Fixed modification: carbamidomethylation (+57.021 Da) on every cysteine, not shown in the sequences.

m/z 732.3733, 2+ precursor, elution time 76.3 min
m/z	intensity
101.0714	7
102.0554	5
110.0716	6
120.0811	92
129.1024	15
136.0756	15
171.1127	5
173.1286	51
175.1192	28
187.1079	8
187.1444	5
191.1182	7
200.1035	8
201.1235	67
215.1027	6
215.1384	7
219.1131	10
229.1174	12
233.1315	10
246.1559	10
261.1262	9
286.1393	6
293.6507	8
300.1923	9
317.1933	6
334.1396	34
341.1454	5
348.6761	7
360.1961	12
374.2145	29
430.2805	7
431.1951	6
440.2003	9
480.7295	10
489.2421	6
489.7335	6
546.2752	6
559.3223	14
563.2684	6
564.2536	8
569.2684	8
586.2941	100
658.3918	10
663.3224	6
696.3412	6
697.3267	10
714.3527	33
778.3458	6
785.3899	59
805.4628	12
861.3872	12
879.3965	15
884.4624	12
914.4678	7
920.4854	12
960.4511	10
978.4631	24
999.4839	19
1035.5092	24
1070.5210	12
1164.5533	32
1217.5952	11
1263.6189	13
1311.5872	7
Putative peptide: SLVEDDFVELAAR
P(correct): 99%
Modifications: none; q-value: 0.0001; Protein match: Phosphoglycerate kinase (Esi_0070_0078, D8LS78); Protein's organism: Ectocarpus siliculosus; Measured neutral mass: 1462.732 Da; Order not fixed by the main ion series: S1-L2
What each peak is: E immonium (102.0554) | F immonium (120.0811) | a2 (173.1286) | y1 (175.1192) | b2 (201.1235) | y2 (246.1559) | b3 (300.1923) | y3 (317.1933) | y4 (430.2805) | y5 (559.3223) | y6 (658.3918) | y7 (805.4628) | y8 (920.4854) | y9 (1035.5092) | y10 (1164.5533) | y11 (1263.6189)
Likely also present: M[Oxidation]LVGM[Oxidation]VDTVFADVAQPDQAR, 3+, precursor 732.35. Ions: b2 (261.1262) | b3 (360.1961) | y3 (374.2145) | y4 (489.2421) | b5 (564.2536) | y5 (586.2941) | b6 (663.3224) | y6 (714.3527) | b7 (778.3458) | y7 (785.3899) | b8 (879.3965) | y8 (884.4624) | b9 (978.4631) | y9 (999.4839) | y10 (1070.5210) | y11 (1217.5952)

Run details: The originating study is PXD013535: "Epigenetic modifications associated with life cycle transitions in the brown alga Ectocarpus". The analysed material came from Ectocarpus siliculosus. Sample conditions: strain: Ec32; material: histones from isolated nuclei; extract: acid-extracted histones, SDS-PAGE gel band, protease digest. Peptides were generated by digestion with trypsin. The instrument was Q Exactive HF-X, and the fragmentation method was HCD.